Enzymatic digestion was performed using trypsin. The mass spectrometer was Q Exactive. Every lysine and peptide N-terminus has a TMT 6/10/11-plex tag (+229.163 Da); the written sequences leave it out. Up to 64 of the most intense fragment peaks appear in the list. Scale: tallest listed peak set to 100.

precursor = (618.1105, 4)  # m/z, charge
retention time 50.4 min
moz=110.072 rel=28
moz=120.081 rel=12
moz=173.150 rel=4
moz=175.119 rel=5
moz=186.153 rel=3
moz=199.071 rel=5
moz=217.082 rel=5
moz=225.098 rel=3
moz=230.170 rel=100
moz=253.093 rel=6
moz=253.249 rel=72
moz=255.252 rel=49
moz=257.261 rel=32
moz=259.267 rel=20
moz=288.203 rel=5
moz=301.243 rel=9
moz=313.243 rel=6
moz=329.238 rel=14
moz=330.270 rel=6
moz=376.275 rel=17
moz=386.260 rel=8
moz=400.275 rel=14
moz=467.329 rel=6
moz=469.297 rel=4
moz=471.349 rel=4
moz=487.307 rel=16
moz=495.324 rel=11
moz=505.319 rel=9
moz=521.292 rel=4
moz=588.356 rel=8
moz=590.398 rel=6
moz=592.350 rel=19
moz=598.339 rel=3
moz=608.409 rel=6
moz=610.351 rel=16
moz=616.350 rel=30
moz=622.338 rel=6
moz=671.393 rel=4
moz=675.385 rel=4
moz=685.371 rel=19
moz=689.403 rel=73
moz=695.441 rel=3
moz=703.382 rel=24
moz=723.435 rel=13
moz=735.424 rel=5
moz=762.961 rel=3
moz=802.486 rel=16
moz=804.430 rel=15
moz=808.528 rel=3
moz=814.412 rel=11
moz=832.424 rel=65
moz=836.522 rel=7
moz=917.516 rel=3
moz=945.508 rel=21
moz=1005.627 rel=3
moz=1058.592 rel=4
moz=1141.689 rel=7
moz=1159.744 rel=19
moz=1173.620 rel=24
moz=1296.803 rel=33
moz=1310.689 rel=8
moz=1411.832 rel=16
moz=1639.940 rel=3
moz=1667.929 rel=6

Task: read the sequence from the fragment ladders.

The precursor at m/z 618.1105, charge 4+, has a neutral mass of 2468.413 Da.

The y ions, taken from the C-terminus, build up from water plus a proton (19.018):
y1 376.275: +357.257 = K(+229.16)
y2 505.319: +129.044 = E
y3 592.350: +87.031 = S
y4 689.403: +97.053 = P
y5 802.486: +113.083 = L/I
y6 1159.744: +357.258 = K(+229.16)
y7 1296.803: +137.059 = H
y8 1411.832: +115.029 = D
Gap from the last y ion to MH+: 1057.59 = an unread stretch

Start at 1.007 (a proton) and follow the b series from the N-terminus:
b1 329.238: +328.231 = V with the terminal +229.16
b2 400.275: +71.037 = A
b3 487.307: +87.032 = S
b4 616.350: +129.043 = E
b5 703.382: +87.032 = S
b6 832.424: +129.042 = E
b7 945.508: +113.084 = L/I
b8 1058.592: +113.084 = L/I
b9 1173.620: +115.028 = D
b10 1310.689: +137.069 = H
b11 1667.929: +357.240 = K(+229.16)

Assigned peptide VASESELLDHKLPSEK, theoretical mass 2468.409 Da. The ladders do not distinguish L from I.

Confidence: 99%
Assigned peaks:
230.170,intact tag
689.403,y4
832.424,b6
1296.803,y7
616.350,b4
110.072,imm H
703.382,b5
1173.620,b9
945.508,b7
1159.744,y6
685.371,b5-H2O
592.350,y3
376.275,y1
1411.832,y8
802.486,y5
487.307,b3
610.351,int DHK
804.430,a6
400.275,b2
329.238,b1
723.435,int LDHK
495.324,int HK
814.412,b6-H2O
505.319,y2
301.243,a1
1310.689,b10
588.356,a4
1667.929,b11
467.329,int HK-CO
253.093,int DH
608.409,int HKL
199.071,int SE-H2O
217.082,int SE
1058.592,b8
675.385,a5
471.349,int KL
671.393,y4-H2O
469.297,b3-H2O
225.098,int DH-CO
598.339,b4-H2O
917.516,a7
1639.940,a11
762.961,y9 2+